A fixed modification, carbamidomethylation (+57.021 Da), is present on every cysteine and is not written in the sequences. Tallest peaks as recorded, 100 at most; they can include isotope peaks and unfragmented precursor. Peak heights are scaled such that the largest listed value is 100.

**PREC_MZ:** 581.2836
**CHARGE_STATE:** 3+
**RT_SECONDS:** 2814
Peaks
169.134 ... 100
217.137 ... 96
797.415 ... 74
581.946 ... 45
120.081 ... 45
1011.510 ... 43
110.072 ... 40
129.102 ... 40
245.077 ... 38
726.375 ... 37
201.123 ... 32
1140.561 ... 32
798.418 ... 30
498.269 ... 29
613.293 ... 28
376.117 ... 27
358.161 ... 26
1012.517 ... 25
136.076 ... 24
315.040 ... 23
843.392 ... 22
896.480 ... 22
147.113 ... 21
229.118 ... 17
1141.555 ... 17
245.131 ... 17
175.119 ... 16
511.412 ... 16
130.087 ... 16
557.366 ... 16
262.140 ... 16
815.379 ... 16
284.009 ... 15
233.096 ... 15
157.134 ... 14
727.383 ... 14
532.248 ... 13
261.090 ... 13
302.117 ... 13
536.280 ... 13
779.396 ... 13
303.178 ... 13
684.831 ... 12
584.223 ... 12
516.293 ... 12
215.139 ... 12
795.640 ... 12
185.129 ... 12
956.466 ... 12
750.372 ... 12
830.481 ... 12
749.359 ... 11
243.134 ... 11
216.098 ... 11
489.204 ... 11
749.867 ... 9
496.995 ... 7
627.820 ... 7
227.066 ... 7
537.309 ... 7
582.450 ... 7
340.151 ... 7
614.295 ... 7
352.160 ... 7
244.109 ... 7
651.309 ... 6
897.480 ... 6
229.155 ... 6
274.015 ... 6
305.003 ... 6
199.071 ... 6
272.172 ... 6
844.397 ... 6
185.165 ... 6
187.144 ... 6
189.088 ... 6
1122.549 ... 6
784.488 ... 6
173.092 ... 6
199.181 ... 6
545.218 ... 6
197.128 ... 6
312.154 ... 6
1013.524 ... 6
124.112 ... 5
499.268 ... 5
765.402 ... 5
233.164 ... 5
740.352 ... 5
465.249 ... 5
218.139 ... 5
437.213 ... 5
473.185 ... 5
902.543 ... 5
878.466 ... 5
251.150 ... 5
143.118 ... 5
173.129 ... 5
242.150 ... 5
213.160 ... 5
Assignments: y1 (147.11); y2 (262.14); y4 (498.27); y5 (613.29); y6 (726.38); y7 (797.42); y8 (896.48); y9 (1011.51); y10 (1140.56); y12^2 (684.83); y13^2 (749.36); b2 (245.13); b4 (489.20); y1-18 (129.10); y1-17 (130.09); y7-18 (779.40); y8-18 (878.47); y10-18 (1122.55); y13-18^2 (740.35); a2 (217.14); int(EDL-18) (340.15); int(DHV) (352.16); int(EDL) (358.16); int(MED) (376.12); int(ALDH) (437.21); int(LDHV) (465.25); int(DLED) (473.19); imm(H) (110.07); a2 iso1 (218.14); y4 iso1 (499.27); y5 iso1 (614.30); y6 iso1 (727.38); y13^2 iso1 (749.87); y13^2 iso2 (750.37); y7 iso1 (798.42); y8 iso1 (897.48); y9 iso1 (1012.52); y9 iso2 (1013.52); y10 iso1 (1141.56)
Interpretation: IMEDLEDVALDHVDK
Assignment confidence: 99%
Close rivals: -
PTMs: none; Chemical formula: C74H120N18O28S; Theoretical neutral mass: 1740.8240 Da; Precursor error: +2.8 ppm; Intensity explained: 50%; Taxon: Homo sapiens; Order not shown by the fragments: I1-M2, H12-V13

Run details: The sample analysed here came from Homo sapiens. How were the ions fragmented? By HCD.